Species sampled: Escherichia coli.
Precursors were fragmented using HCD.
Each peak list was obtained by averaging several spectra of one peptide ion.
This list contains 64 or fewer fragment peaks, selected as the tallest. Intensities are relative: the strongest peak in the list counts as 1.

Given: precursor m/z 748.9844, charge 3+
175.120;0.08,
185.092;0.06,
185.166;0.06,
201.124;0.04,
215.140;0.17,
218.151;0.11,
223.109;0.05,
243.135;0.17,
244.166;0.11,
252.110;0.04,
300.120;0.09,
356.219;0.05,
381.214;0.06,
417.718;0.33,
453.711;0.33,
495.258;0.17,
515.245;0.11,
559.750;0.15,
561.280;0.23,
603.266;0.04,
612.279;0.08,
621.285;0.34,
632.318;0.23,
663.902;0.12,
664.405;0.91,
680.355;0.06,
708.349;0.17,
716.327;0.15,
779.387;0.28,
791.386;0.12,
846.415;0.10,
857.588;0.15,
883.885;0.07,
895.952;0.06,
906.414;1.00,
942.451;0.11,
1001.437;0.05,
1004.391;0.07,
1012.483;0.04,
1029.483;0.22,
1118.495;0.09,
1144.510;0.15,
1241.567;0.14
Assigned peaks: 218.151 (y2 +AK) | 381.214 (y3 +Y) | 495.258 (y4 +N) | 632.318 (y5 +H) | 779.387 (y6 +F) | 942.451 (y7 +Y) | 1029.483 (y8 +S) | 515.245 (y8++) | 1144.510 (y9 +D) | 1241.567 (y10 +P) | 621.285 (y10++) | 561.280 (b5) | 708.349 (b6 +F) | 1004.391 (b8 +T[Phospho]D) | 201.124 (y2-NH3) | 612.279 (y10-H2O++) | 791.386 (b7-H3PO4) | 906.414 (b8-H3PO4) | 453.711 (b8-H3PO4++) | 1118.495 (b10-H3PO4) | 559.750 (b10-H3PO4++) | 603.266 (b11-H3PO4++) | 883.885 (b15-H3PO4++) | 680.355 (a6) | 716.327 (prec-H3PO4+++) | 252.110 (internal-HN) | 300.120 (internal-PDS)
Sequence: FREGAFT[Phospho]DPDSYFHNYAK
Estimated probability: 99%
Close rivals: n/a
Mods: phosphorylation on T7; Formula: C100H134N25O33P; Calculated mass: 2243.9313 Da; Source protein: Pantothenate kinase (coaA, P0A6I3); Residues: 247-264; Stretches of unproven order: F1-A5, T7-D8, A17-K18